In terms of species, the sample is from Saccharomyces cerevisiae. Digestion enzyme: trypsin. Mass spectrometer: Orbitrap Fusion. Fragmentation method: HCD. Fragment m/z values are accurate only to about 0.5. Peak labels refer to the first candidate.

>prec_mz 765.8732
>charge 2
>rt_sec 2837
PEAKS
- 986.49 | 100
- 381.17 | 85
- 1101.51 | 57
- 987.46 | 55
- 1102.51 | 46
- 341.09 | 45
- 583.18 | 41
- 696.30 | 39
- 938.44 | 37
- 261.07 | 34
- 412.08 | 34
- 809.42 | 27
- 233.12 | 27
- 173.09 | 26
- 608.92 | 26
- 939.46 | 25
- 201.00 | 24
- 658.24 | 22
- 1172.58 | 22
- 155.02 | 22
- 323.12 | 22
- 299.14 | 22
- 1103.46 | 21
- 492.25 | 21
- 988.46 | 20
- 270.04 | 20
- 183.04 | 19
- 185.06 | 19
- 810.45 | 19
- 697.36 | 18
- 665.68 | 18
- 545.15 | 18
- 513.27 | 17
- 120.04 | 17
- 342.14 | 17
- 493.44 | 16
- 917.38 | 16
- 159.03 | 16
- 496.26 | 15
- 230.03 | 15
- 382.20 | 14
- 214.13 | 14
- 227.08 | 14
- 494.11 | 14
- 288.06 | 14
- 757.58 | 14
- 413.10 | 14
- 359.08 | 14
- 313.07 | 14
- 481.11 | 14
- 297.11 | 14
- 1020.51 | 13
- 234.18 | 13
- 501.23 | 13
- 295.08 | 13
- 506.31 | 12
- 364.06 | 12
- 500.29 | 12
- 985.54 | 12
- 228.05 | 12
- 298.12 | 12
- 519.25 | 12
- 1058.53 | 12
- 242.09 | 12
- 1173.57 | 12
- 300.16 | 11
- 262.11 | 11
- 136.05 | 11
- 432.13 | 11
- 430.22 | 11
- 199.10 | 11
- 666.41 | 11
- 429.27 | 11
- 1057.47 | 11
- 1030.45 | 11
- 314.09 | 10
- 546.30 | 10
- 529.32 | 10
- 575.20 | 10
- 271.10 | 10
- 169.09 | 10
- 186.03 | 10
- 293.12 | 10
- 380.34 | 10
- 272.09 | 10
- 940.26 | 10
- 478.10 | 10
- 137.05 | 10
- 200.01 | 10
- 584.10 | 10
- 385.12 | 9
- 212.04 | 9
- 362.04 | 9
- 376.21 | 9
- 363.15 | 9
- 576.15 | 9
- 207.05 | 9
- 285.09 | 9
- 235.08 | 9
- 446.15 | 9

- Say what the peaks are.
  * 155.02 = y1 +K(+8)
* 381.17 = y3 +PE
* 496.26 = y4 +D
* 583.18 = y5 +S
* 696.30 = y6 +L
* 809.42 = y7 +I
* 938.44 = y8 +E
* 1101.51 = y9 +Y
* 1172.58 = y10 +A
* 201.00 = b2 +EA
* 288.06 = b3 +S
* 359.08 = b4 +A
* 430.22 = b5 +A
* 183.04 = b2-H2O
* 270.04 = b3-H2O
* 341.09 = b4-H2O
* 412.08 = b5-H2O
* 575.20 = b6-H2O
* 173.09 = a2
* 136.05 = immonium Y
* 382.20 = y3 13C
* 584.10 = y5 13C
* 697.36 = y6 13C
* 939.46 = y8 13C
* 1102.51 = y9 13C
* 1173.57 = y10 13C

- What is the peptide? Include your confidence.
  * EASAAYEILSDPEK(+8), 99%

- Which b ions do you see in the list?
  b2, b3, b4 and b5.

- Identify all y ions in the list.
  y1, y3, y4, y5, y6, y7, y8, y9 and y10.